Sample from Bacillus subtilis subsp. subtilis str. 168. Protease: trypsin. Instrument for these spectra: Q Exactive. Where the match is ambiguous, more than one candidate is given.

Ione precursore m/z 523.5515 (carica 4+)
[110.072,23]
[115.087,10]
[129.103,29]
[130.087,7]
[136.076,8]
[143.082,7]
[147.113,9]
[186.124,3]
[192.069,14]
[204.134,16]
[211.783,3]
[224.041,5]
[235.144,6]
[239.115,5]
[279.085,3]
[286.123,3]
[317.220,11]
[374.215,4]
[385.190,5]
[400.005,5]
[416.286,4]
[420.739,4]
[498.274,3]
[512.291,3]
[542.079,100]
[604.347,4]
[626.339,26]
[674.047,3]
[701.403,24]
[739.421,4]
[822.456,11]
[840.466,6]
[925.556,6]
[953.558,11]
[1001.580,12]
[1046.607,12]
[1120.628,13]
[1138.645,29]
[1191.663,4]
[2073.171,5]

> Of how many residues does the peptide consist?
Peptide length = 20 residues.

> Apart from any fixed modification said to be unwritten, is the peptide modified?
Modifications to report: none.

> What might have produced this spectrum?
{"AANRVNITIHTAKPGMVIGK": "confident"}

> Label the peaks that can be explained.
[(110.072, "H immonium"), (115.087, "a2"), (129.103, "y1-18"), (130.087, "y1-17"), (143.082, "b2"), (147.113, "y1"), (186.124, "y2-18"), (204.134, "y2"), (239.115, "b3-18"), (286.123, "internal PGM"), (317.220, "y3"), (385.190, "internal PGMV"), (416.286, "y4"), (420.739, "b8^2"), (498.274, "internal PGMVI"), (512.291, "b5"), (604.347, "y6"), (626.339, "b6"), (674.047, "y19^3"), (701.403, "y7"), (739.421, "b7"), (822.456, "b8-18"), (840.466, "b8"), (925.556, "a9"), (953.558, "b9"), (1001.580, "y10"), (1120.628, "y11-18"), (1138.645, "y11"), (1191.663, "b11")]